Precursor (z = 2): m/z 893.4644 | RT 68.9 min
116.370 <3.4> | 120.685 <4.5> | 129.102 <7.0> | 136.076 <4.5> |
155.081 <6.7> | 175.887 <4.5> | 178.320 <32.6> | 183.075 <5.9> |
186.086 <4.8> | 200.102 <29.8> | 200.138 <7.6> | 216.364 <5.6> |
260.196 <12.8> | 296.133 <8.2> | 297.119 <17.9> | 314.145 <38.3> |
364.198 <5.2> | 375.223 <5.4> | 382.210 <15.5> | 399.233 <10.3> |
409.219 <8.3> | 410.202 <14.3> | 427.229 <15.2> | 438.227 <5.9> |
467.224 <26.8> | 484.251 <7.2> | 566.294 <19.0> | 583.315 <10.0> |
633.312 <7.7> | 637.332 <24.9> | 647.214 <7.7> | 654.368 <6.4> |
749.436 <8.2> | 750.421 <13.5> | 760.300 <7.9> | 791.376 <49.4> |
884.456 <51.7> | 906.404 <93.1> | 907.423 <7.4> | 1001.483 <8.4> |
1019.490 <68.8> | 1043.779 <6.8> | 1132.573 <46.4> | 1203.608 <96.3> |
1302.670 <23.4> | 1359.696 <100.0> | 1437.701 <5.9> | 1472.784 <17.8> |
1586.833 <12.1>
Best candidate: QANIGVALLN[Deamidated]GTEEDLK - 0.99
PTMs: deamidation on N10
Molecular formula: C76H128N20O29
Calculated mass: 1784.9156 Da
Intensity explained: 85%
Cleavages seen: 12 of 16
Residues the ladder does not order: Q1-A2, G11-T12, L16-K17
Peak labels: y13 (1359.696), y11 (1203.608), y8 (906.404), y9 (1019.490), p-H2O^2 (884.456), y7 (791.376), y10 (1132.573), b3 (314.145), b2 (200.102), b5-NH3 (467.224), b7-NH3 (637.332), y12 (1302.670), b6-NH3 (566.294), b3-NH3 (297.119), y14 (1472.784), b4 (427.229), b4-NH3 (410.202), y2 (260.196), y15 (1586.833), a4 (399.233), b6 (583.315), y9-H2O (1001.483), b4-H2O (409.219), b3-H2O (296.133), b8-H2O (749.436), y5 (633.312), b5 (484.251), y1-H2O (129.102), b2-NH3 (183.075), y3 (375.223), int. AN (186.086)

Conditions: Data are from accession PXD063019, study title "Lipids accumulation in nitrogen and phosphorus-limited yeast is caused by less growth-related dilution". The study covers Yarrowia lipolytica and Rhodotorula toruloides. The sample: strain: IFO0880; material: cells; method: label-free data-dependent acquisition, Orbitrap Fusion Lumos. Digestion was done with trypsin. Fragmentation mode: HCD.